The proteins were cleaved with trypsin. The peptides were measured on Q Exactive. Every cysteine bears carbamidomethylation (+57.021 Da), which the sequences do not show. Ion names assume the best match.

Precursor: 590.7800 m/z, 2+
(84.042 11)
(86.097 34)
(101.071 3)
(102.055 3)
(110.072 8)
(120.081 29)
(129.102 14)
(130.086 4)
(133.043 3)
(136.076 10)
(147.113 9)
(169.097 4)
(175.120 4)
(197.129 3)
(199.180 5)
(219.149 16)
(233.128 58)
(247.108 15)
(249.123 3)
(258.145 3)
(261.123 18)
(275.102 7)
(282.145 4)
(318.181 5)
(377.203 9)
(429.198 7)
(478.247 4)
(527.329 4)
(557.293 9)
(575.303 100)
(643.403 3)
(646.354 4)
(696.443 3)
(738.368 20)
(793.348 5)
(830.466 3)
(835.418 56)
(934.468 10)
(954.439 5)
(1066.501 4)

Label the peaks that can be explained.
147.11: y(1)
377.20: y(3)
478.25: y(4)
575.30: y(5)
738.37: y(6)
835.42: y(7)
275.10: b(2)
129.10: y(1)-H2O
130.09: y(1)-NH3
258.15: y(2)-H2O
557.29: y(5)-H2O
247.11: a(2)
169.10: int(AP)
233.13: int(PY-CO)
261.12: int(PY)
429.20: int(PTTE)
101.07: immonium Q
102.06: immonium E
136.08: immonium Y

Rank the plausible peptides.
(-17.03)-QYAPYPTTEK (near certain)

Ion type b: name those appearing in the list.
b2.